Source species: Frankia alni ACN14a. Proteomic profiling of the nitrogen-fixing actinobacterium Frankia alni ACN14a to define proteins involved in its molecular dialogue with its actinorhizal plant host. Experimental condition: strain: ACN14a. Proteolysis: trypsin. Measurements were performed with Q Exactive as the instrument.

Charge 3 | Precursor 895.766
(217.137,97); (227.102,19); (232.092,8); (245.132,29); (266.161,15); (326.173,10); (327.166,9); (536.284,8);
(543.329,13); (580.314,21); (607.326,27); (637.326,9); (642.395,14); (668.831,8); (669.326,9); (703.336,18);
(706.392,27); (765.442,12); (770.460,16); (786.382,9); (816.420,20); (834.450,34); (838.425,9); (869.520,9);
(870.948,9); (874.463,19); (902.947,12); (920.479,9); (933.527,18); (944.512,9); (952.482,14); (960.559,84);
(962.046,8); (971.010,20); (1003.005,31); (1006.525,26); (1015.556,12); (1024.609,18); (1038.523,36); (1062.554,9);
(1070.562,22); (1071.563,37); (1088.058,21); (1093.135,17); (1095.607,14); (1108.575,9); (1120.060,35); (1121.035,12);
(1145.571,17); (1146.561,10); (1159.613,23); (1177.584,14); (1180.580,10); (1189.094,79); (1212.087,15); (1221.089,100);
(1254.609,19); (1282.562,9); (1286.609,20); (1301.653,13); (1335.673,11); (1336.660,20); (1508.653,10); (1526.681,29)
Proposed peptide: IMSDYATVERDTGSPEVQVAM[+15.9949]LTR, 0.99
Species: Frankia alni
Residues whose order the peaks leave open: S3-D4, R10-S14, M21-R24
Peak labels: 217.14 a2, 227.10 int(PE), 245.13 b2, 326.17 int(PEV), 536.28 y4, 543.33 y5-CH4SO, 580.31 y10++, 607.33 y5, 642.40 y6-CH4SO, 706.39 y6, 834.45 y7, 838.43 y15++, 869.52 y8-CH4SO, 870.95 y16-CH4SO++, 902.95 y16++, 920.48 y17-CH4SO++, 933.53 y8, 952.48 y17++, 971.01 y18-CH4SO++, 1003.01 y18++, 1006.53 y19-CH4SO++, 1038.52 y19++, 1062.55 y9, 1088.06 y20-CH4SO++, 1120.06 y20++, 1159.61 y10, 1189.09 y22-CH4SO++, 1212.09 y22-H2O++, 1221.09 y22++, 1254.61 y23-CH4SO++, 1286.61 y23++, 1526.68 b14